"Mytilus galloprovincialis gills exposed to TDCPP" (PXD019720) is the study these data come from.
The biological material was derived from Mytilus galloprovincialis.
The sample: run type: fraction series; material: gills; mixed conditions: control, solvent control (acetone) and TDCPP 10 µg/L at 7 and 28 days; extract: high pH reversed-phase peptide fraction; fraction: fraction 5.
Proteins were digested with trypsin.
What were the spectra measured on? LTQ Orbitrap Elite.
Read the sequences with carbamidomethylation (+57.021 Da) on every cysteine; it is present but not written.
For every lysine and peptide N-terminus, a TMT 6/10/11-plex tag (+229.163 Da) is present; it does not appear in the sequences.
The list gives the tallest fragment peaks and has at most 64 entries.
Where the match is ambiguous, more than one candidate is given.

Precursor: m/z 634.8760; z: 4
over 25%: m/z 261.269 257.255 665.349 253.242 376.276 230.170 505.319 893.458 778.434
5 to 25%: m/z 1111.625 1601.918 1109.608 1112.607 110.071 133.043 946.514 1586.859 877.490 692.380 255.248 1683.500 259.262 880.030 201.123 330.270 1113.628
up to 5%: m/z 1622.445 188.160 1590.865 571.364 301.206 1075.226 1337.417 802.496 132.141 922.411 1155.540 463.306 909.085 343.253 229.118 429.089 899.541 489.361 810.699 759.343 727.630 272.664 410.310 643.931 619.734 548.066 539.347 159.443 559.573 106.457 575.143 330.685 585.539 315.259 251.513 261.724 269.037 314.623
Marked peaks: immonium C(cam) (133.043), cleaved tag (230.170), y_1 (376.276), y_2 (505.319), y_3 (665.349), y_4 (778.434), b_9++ (880.030), y_5 (893.458)
Best match: KKELETNIDICEK (90%)
Chemical formula: C100[13C]16H198N22[15N]4O33S; Theoretical neutral mass: 2535.4754 Da; Backbone bonds with an ion: 5 of 12; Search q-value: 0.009; Neutral mass: 2535.475 Da; Order not shown by the fragments: K1-I8